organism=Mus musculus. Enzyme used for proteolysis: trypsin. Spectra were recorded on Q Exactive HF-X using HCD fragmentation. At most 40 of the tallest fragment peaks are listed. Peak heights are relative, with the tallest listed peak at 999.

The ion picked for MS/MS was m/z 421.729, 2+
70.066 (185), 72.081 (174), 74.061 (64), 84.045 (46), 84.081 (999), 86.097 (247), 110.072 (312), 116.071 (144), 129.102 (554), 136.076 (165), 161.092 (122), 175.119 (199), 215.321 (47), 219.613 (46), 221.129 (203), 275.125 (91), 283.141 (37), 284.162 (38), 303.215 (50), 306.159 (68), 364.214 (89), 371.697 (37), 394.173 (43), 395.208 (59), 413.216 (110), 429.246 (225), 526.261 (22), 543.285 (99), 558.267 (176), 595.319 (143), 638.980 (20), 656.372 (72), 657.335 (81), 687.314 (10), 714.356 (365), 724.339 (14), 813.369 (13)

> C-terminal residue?
R = arginine.

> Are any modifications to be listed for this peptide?
No, there is none to report.

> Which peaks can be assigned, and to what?
- 175.119: y(1) +R
- 395.208: y(3) +YG
- 558.267: y(4) +Y
- 657.335: y(5) +V
- 714.356: y(6) +G
- 306.159: b(5)++
- 413.216: precursor-NH3++
- 72.081: immonium V
- 84.081: immonium K-NH3
- 136.076: immonium Y

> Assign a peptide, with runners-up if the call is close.
KGVYYGR - firm, 99%

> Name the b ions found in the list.
b5.

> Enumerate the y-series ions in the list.
y1, y3, y4, y5 and y6.

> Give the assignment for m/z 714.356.
m/z 714.356 represents y(6), namely the last 6 residues (GVYYGR), charge 1+.

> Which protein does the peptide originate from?
Ribosomal oxygenase 2 (Riox2, Q8CD15), residues 92 to 98.